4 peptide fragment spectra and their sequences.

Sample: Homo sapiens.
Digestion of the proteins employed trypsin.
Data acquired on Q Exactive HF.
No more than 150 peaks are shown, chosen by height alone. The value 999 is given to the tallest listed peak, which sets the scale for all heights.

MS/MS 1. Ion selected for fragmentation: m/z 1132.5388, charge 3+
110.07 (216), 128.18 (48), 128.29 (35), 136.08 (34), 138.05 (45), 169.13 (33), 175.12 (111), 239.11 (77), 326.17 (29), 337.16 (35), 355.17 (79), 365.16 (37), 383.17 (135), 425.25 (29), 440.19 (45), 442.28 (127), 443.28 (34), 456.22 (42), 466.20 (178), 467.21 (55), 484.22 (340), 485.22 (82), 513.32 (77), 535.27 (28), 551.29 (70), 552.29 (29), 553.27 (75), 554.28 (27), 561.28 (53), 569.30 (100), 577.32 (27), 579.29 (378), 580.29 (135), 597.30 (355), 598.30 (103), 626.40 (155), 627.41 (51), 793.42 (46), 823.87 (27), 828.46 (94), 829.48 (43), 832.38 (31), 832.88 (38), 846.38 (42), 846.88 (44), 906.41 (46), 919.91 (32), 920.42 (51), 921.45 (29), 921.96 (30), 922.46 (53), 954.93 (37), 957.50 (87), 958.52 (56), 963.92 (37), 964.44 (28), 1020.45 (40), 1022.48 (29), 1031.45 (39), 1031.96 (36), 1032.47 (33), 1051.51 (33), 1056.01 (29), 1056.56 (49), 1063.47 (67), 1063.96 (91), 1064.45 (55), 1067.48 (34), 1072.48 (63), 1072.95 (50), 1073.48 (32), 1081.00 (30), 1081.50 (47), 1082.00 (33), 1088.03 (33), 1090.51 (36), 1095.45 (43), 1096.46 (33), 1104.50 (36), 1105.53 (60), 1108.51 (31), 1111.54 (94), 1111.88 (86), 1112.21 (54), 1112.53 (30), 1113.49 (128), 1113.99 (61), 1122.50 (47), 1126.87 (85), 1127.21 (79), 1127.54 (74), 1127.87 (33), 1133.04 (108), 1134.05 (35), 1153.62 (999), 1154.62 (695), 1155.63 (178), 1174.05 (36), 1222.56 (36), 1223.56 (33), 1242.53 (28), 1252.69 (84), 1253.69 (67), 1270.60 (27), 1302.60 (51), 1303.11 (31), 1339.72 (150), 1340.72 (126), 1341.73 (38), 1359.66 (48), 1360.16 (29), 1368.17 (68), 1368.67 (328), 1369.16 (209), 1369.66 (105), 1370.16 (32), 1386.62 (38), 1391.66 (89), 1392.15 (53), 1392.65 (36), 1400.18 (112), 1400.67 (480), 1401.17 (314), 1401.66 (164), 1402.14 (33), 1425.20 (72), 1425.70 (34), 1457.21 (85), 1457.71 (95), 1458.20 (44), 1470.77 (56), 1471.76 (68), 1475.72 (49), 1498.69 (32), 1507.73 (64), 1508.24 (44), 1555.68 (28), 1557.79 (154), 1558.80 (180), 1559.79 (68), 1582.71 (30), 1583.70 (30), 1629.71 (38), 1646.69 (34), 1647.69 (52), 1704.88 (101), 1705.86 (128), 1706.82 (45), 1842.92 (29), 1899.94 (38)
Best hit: SGTHTLPVEQGDM(ox)QGHFSMSVPVESDIAPVAR (very high, 99%)
Theoretical neutral mass: 3394.5922 Da | Mass error: +0.7 ppm | Explained intensity: 59% | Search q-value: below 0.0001 | Protein: Alpha-2-macroglobulin (A2M, Q7SIH1) | Residues the ladder does not order: S1-H4, P7-V8, Q10-D12, M13-G15, S25-D26, P29-A31
Peak identities:
ion	m/z
imm. H	110.07
y1	175.12
int. TH	239.11
int. PVE	326.17
a4	355.17
b4-H2O	365.16
b4	383.17
y4-NH3	425.25
y4	442.28
y4 isotope	443.28
a5	456.22
b5-H2O	466.20
b5-H2O isotope	467.21
b5	484.22
b5 isotope	485.22
y5	513.32
a6	569.30
y11^2+	577.32
b6-H2O	579.29
b6-H2O isotope	580.29
b6	597.30
b6 isotope	598.30
y6	626.40
y6 isotope	627.41
b8	793.42
y8	828.46
b16^2+	846.38
b16^2+ isotope	846.88
b17^2+	919.91
b17^2+ isotope	920.42
y17^2+	921.45
y17^2+ isotope	921.96
b9	922.46
b18-NH3^2+	954.93
y9	957.50
b19-NH3^2+	1020.45
y10	1056.56
b20-H2O^2+	1063.47
b20-NH3^2+	1063.96
b11-NH3	1090.51
b21-NH3^2+	1113.49
b21-NH3^2+ isotope	1113.99
precursor-NH3^3+	1126.87
precursor-NH3^3+ isotope	1127.21
precursor-NH3^3+ 2nd isotope	1127.54
precursor-NH3^3+ 3rd isotope	1127.87
y11	1153.62
y11 isotope	1154.62
y11 2nd isotope	1155.63
b12	1222.56
b12 isotope	1223.56
y12	1252.69
y12 isotope	1253.69
y13	1339.72
y13 isotope	1340.72
y13 2nd isotope	1341.73
y26-NH3^2+	1391.66
y26^2+	1400.18
y14	1470.77
y14 isotope	1471.76
y28-NH3^2+	1498.69
y15	1557.79
y15 isotope	1558.80
y15 2nd isotope	1559.79
y16	1704.88

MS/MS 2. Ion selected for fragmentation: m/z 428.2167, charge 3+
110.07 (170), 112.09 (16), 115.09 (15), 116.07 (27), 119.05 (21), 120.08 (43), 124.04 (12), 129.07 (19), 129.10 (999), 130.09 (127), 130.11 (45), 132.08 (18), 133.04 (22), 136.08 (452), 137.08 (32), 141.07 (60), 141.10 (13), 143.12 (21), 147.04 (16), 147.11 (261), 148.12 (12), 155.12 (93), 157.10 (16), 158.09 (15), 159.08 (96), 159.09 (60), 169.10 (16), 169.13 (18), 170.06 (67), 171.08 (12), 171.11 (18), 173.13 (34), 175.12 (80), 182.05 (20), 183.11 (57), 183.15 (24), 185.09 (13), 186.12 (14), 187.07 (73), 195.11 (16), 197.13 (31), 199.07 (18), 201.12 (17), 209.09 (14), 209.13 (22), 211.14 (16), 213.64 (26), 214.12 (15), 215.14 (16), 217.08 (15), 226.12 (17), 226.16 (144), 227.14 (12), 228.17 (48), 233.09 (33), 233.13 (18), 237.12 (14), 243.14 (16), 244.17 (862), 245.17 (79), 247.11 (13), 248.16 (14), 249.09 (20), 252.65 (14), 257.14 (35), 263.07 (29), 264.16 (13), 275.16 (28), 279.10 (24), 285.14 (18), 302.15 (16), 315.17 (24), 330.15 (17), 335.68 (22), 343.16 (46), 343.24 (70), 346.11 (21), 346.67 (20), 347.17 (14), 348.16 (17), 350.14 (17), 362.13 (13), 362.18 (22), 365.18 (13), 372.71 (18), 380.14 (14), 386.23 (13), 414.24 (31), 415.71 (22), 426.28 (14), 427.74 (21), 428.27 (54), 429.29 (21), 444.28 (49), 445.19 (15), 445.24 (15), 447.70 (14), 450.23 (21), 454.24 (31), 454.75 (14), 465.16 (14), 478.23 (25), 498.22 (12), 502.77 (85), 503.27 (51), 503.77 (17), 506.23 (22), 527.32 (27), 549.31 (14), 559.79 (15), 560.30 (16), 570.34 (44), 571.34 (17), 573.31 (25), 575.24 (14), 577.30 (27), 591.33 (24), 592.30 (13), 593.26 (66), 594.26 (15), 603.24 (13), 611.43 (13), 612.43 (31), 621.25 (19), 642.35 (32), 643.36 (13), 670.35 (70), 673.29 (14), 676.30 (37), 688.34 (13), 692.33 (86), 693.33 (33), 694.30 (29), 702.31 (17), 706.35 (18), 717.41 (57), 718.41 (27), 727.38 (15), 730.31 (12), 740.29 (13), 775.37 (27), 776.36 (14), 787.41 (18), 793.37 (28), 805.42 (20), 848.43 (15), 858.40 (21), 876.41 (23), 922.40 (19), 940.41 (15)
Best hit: VKGEYDM(ox)TVPK (very high, 99%)
Theoretical neutral mass: 1281.6275 Da | Mass error: +0.6 ppm | Explained intensity: 56% | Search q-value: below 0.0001 | Protein: Neuroblast differentiation-associated protein AHNAK (AHNAK, Q09666) | Residues the ladder does not order: V1-K2, G3-E4
Peak identities:
ion	m/z
y1-H2O	129.10
y1-NH3	130.09
y1-H2O isotope	130.11
imm. Y	136.08
imm. Y isotope	137.08
y1	147.11
y1 isotope	148.12
b2-NH3	211.14
y4-H2O^2+	213.64
y2-H2O	226.16
y2-NH3	227.14
b2	228.17
y2	244.17
y2 isotope	245.17
int. KGE	315.17
int. M(ox)TV-H2O	330.15
y3	343.24
b6^2+	346.67
b6^2+ isotope	347.17
int. M(ox)TV	348.16
int. GEY	350.14
b4	414.24
y4	444.28
int. GEYD	465.16
int. KGEY	478.23
y5-CH4SO	527.32
a5	549.31
y5-H2O	573.31
b5	577.30
y6-CH4SO	642.35
y6-CH4SO isotope	643.36
y6-H2O	688.34
b6	692.33
b6 isotope	693.33
y6	706.35
b7-CH4SO	775.37
b8-CH4SO	876.41
b8-H2O	922.40
b8	940.41

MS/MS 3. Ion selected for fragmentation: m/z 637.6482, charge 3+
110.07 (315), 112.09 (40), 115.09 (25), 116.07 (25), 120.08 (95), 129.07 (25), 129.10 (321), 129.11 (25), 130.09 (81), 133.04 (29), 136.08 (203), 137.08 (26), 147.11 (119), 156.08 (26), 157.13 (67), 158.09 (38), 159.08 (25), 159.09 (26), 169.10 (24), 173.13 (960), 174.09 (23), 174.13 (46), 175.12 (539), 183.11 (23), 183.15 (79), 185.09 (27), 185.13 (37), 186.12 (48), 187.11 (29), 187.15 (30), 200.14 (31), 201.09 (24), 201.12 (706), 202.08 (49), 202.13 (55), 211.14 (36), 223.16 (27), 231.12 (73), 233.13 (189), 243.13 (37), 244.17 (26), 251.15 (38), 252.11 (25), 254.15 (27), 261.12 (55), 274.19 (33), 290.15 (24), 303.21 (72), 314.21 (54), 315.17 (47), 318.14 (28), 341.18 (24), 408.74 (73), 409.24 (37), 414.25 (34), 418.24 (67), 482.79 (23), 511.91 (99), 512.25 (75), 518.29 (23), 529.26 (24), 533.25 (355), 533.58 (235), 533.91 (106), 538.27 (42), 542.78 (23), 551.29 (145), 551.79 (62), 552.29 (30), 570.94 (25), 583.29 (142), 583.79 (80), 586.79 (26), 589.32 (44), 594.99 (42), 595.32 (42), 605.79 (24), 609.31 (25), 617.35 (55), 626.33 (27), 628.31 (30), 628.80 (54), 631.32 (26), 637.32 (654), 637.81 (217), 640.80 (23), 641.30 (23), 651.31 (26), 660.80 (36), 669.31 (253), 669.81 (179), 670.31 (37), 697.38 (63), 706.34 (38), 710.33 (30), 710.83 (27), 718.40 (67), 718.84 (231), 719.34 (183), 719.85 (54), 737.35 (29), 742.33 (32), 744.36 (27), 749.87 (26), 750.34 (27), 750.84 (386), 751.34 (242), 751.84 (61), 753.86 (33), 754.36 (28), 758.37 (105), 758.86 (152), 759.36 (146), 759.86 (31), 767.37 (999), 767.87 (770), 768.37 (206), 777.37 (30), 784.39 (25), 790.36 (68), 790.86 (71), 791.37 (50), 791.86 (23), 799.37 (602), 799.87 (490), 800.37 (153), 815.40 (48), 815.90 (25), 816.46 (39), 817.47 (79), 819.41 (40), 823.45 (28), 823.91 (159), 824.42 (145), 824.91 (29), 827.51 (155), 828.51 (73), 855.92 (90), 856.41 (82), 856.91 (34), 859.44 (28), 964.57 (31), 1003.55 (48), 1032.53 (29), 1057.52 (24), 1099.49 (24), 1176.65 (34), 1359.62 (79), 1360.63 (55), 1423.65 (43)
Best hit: SILPYGDSM(ox)DRIEKDR (very high, 99%)
Theoretical neutral mass: 1909.9204 Da | Mass error: +1.3 ppm | Explained intensity: 65% | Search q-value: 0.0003 | Protein: Collagen alpha-1(XVII) chain (COL17A1, Q9UMD9) | Residues the ladder does not order: S1-I2, S8-D10, R11-E13
Peak identities:
ion	m/z
imm. R-NH3	112.09
imm. R	129.11
imm. Y	136.08
imm. Y isotope	137.08
y1-NH3	158.09
a2	173.13
a2 isotope	174.13
y1	175.12
b2-H2O	183.11
int. LP-CO	183.15
b2	201.12
b2 isotope	202.13
int. LP	211.14
int. PY-CO	233.13
int. IE	243.13
int. PY	261.12
y2	290.15
b3	314.21
int. PYG	318.14
y6^2+	408.74
y6^2+ isotope	409.24
y3	418.24
y13^3+	533.25
y13^3+ isotope	533.58
y13^3+ 2nd isotope	533.91
y9-CH4SO^2+	551.29
y9-CH4SO^2+ isotope	551.79
y14^3+	570.94
y9^2+	583.29
y9^2+ isotope	583.79
y10^2+	640.80
y10^2+ isotope	641.30
y11-NH3^2+	660.80
y11^2+	669.31
y11^2+ isotope	669.81
y11^2+ 2nd isotope	670.31
y12-CH4SO^2+	718.84
y12-CH4SO^2+ isotope	719.34
y12-CH4SO^2+ 2nd isotope	719.85
y12-NH3^2+	742.33
y12^2+	750.84
y12^2+ isotope	751.34
y12^2+ 2nd isotope	751.84
y13-CH4SO^2+	767.37
y13-CH4SO^2+ isotope	767.87
y13-CH4SO^2+ 2nd isotope	768.37
y13-H2O^2+	790.36
y13-H2O^2+ isotope	790.86
y13-H2O^2+ 2nd isotope	791.37
y13^2+	799.37
y13^2+ isotope	799.87
y13^2+ 2nd isotope	800.37
b8-H2O	815.40
y6	816.46
y14-CH4SO^2+	823.91
y14-CH4SO^2+ isotope	824.42
y14^2+	855.92

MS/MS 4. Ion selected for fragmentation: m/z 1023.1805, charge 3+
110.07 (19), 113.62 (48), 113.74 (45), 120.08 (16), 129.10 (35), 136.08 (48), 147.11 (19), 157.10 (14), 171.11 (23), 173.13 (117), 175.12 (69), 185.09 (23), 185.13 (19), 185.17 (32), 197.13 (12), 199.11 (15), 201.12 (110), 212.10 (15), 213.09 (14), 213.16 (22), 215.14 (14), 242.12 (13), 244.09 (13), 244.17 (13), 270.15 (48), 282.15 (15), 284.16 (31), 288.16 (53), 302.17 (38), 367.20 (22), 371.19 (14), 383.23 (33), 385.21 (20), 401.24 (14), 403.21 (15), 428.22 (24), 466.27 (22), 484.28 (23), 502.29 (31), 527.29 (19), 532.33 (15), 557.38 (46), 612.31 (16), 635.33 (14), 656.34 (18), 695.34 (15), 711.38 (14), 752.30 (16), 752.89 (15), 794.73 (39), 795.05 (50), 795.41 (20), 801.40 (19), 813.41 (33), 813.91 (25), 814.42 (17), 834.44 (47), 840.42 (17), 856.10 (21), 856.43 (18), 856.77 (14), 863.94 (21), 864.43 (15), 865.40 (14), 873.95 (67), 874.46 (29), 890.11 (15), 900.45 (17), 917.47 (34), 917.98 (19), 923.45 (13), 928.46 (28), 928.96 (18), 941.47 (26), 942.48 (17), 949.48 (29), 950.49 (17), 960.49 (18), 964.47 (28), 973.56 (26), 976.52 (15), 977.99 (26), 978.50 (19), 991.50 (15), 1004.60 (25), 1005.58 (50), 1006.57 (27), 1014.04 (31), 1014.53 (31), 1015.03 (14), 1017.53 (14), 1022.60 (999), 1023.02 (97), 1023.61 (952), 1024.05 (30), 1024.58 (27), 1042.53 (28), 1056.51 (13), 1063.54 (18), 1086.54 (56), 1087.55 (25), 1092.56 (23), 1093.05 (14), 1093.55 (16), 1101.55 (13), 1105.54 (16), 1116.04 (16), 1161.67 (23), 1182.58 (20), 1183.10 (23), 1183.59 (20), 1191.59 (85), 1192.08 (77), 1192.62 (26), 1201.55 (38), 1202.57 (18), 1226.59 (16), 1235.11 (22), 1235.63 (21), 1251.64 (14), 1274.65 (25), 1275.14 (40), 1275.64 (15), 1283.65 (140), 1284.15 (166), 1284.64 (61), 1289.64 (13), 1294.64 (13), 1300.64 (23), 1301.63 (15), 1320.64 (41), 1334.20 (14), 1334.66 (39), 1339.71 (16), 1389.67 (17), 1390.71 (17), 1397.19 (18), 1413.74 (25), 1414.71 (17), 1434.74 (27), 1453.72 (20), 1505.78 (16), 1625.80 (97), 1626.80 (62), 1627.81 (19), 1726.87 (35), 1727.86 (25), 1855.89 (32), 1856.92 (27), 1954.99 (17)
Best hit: TVSLTPSPTTQVETPDLVDHDNTSPLFR (very high, 99%)
Theoretical neutral mass: 3066.5146 Da | Mass error: +1.7 ppm | Explained intensity: 36% | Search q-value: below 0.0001 | Protein: Tyrosine-protein phosphatase non-receptor type 12 (PTPN12, Q05209) | Residues the ladder does not order: T1-V2, P8-T9, T10-Q11, P15-D16, N22-S24, P25-F27
Peak identities:
ion	m/z
imm. H	110.07
imm. F	120.08
int. PS-CO	157.10
int. TP-CO	171.11
a2	173.13
y1	175.12
int. PS	185.09
int. LV-CO	185.17
int. LT-H2O	197.13
int. TP	199.11
b2	201.12
int. PD	213.09
int. LV	213.16
int. LT	215.14
b3-H2O	270.15
int. PSP	282.15
int. SLT-H2O	284.16
b3	288.16
int. SLT	302.17
b4-H2O	383.23
b4	401.24
int. PTTQ	428.22
b5-H2O	484.28
b5	502.29
int. PTTQV	527.29
y4	532.33
y14^2+	813.41
y14^2+ isotope	813.91
y7	834.44
y15^2+	863.94
y16^2+	928.46
y16^2+ isotope	928.96
y8	949.48
y8 isotope	950.49
y17^2+	977.99
precursor-NH3^3+	1017.53
y9	1086.54
y9 isotope	1087.55
y19^2+	1092.56
y19^2+ isotope	1093.05
y19^2+ 2nd isotope	1093.55
y21-H2O^2+	1182.58
y21^2+	1191.59
y21^2+ isotope	1192.08
y10	1201.55
y22-NH3^2+	1226.59
y22^2+	1235.11
y23-H2O^2+	1274.65
y23-H2O^2+ isotope	1275.14
y23-H2O^2+ 2nd isotope	1275.64
y23^2+	1283.65
y23^2+ isotope	1284.15
y11	1300.64
y25^2+	1390.71
y12	1413.74
y14	1625.80
y14 isotope	1626.80
y14 2nd isotope	1627.81
y15	1726.87
y15 isotope	1727.86
y16	1855.89
y17	1954.99